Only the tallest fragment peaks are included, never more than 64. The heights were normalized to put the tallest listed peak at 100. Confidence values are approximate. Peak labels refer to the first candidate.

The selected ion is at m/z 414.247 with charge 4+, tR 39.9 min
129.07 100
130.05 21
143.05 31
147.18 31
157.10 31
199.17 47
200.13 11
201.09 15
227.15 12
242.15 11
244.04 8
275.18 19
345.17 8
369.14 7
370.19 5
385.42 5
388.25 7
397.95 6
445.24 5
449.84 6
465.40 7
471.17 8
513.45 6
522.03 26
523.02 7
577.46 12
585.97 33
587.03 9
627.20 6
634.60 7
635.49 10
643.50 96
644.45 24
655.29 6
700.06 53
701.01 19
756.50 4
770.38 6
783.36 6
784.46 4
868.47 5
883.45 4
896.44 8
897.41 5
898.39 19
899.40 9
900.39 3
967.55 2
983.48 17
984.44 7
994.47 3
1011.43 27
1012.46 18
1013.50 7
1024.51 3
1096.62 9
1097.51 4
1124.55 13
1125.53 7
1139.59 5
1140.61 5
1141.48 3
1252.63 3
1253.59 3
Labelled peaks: {"129.07": "y1-H2O", "643.50": "y11++", "700.06": "y12++", "585.97": "y10++", "143.05": "b2", "147.18": "y1", "522.03": "y9++", "275.18": "y2", "388.25": "y3", "369.14": "b4", "465.40": "y8++"}
Proposed sequence: AALLDQIREGAQLKK (near certain)
Elemental formula: C72H128N22O22 | Calculated mass: 1652.9574 Da | Explained intensity: 45% | Bonds covered: 9 of 14 | Protein match: Actin nucleation-promoting factor WASL (WASL, O00401) | Position in protein: 407-421 | Observed mass: 1652.959 Da | Order not fixed by the main ion series: R8-Q12

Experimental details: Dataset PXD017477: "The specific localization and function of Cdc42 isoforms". The specimen is from Homo sapiens. Sample conditions: strain: HEK; material: cell lysate; extract: GFP-Trap immunoprecipitation, on-bead trypsin/LysC digest; time: 2 days after transfection. Enzyme used for proteolysis: trypsin. The spectra come from Orbitrap Fusion, and fragmentation was by HCD. Fragment tolerance: 0.5 m/z.